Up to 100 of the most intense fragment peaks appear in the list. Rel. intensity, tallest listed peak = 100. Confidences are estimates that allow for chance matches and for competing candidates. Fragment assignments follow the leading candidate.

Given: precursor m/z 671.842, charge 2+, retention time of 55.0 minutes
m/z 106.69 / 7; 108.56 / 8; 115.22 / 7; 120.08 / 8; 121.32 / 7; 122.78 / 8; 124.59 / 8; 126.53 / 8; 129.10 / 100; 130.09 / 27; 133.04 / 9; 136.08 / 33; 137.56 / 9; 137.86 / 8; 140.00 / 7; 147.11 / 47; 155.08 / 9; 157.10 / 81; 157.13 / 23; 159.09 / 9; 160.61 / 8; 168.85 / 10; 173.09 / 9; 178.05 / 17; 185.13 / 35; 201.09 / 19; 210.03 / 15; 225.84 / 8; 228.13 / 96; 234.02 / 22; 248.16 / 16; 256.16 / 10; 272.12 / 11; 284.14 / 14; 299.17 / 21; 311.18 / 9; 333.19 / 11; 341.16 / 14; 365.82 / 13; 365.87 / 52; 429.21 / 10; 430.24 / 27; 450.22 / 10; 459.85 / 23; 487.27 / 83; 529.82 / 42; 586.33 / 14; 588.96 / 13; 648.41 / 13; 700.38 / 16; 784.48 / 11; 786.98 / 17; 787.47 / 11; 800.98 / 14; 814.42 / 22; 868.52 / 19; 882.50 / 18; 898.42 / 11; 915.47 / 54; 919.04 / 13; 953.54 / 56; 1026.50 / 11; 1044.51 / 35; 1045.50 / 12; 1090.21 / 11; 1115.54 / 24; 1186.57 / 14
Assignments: 147.11 y1, 333.19 y2, 430.24 y3, 487.27 y4, 586.33 y5, 700.38 y6, 814.42 y7, 915.47 y8, 1044.51 y9, 1115.54 y10, 1186.57 y11, 157.10 b1, 228.13 b2, 299.17 b3, 130.09 y1-NH3, 1026.50 y9-H2O, 129.10 a1, 155.08 internal GP, 173.09 internal AE-CO, 201.09 internal AE, 272.12 internal AAE, 284.14 internal PW, 341.16 internal GPW, 429.21 internal TNNV, 159.09 immonium W
Best hit: [Carbamyl]-LAAETNNVGPWK
Probability correct: 90%
PTMs: carbamylation on the N-terminus; Calculated monoisotopic mass: 1341.6677 Da; Matched intensity: 54%; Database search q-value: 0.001; Measured neutral mass: 1341.669 Da

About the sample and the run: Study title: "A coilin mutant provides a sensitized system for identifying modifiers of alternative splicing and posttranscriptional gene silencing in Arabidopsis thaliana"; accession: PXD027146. Sample: Arabidopsis thaliana. The sample: strain: Col-0; material: seedlings; time: 2 weeks old. Digestion of the proteins employed trypsin. Spectra from Q Exactive, fragmentation method HCD.